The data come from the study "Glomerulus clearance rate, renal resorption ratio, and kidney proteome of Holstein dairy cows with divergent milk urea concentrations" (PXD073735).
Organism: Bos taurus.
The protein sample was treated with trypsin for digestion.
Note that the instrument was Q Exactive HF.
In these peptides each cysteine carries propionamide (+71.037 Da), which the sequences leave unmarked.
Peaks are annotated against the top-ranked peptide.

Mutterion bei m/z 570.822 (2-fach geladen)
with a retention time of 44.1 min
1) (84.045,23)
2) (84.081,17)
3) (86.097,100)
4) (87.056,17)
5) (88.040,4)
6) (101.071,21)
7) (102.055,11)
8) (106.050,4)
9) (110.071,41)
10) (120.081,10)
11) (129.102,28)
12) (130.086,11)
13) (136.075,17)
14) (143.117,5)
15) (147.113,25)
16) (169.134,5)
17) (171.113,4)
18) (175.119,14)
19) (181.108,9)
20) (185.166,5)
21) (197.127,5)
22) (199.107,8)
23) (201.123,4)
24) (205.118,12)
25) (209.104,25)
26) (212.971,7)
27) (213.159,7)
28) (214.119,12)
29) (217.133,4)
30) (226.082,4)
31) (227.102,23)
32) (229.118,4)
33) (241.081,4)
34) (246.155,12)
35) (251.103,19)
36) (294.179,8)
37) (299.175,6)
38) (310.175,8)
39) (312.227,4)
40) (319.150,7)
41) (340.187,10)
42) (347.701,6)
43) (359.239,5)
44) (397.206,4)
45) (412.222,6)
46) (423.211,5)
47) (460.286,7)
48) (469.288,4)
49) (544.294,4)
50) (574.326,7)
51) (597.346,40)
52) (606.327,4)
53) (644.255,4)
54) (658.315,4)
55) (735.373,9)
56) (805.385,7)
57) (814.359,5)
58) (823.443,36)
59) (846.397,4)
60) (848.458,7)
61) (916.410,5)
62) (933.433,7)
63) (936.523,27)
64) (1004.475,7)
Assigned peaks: y1 +S at 106.050 | y2 +V at 205.118 | y5 +PEL at 544.294 | b4 at 469.288 | b5 +Q at 597.346 | b5^2 at 299.175 | b6^2 +P at 347.701 | b7 +E at 823.443 | b7^2 at 412.222 | b8 +L at 936.523 | y1-H2O at 88.040 | internal PEL at 340.187 | E-H2O immonium at 84.045 | L/I immonium at 86.097 | N immonium at 87.056 | Q immonium at 101.071 | E immonium at 102.055
Candidate: RVNVQPELVS
Match probability: 98%
Mods: none
Formula: C49H85N15O16
Share of listed intensity explained: 43%
Bond coverage: 6 of 9
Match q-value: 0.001
Source protein: Geranylgeranyl transferase type-2 subunit beta (RABGGTB, Q5E9B3)
Protein positions: 322-331
Neutral mass: 1139.629 Da
Order not fixed by the main ion series: R1-V4
Probably mixed in: HAQFGGFSYK (2+), giving y1 at 147.113 | b2 at 209.104 | y2 at 310.175 | y3 at 397.206 | y6 at 658.315 | y7 at 805.385 | y9 at 1004.475